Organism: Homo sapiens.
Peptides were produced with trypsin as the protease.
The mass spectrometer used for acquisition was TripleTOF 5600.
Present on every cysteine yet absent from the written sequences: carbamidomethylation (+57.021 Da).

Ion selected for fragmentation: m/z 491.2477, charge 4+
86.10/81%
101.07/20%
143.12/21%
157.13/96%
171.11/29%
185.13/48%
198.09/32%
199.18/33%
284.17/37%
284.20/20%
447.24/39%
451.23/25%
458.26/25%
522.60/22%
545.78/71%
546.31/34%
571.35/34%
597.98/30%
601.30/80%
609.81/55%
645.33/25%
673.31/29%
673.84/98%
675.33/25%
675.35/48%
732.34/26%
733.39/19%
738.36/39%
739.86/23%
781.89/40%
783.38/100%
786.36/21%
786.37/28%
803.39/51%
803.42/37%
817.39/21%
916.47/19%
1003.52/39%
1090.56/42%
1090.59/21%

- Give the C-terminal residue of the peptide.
  That is lysine (K).

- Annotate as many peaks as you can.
    673.84 y12++
  157.13 a2
  86.10 imm L/I
  601.30 y10-NH3++
  545.78 y9++
  609.81 y10++
  185.13 b2
  675.35 y5
  1090.56 y9
  1003.52 y8
  447.24 y3
  738.36 y13++
  284.17 y2
  546.31 y4
  171.11 internal IG
  673.31 b8
  786.37 y6-NH3
  645.33 y11++
  817.39 y15++
  143.12 internal IG-CO

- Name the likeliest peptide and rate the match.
  AIGSASEGAQSSLQEVYHK, probability 90%

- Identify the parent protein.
  Proteasome subunit alpha type-5 (PSMA5, P28066), residues 169 to 187.

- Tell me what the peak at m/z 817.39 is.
  The m/z 817.39 peak is y15++, meaning the last 15 residues (ASEGAQSSLQEVYHK), charge 2+.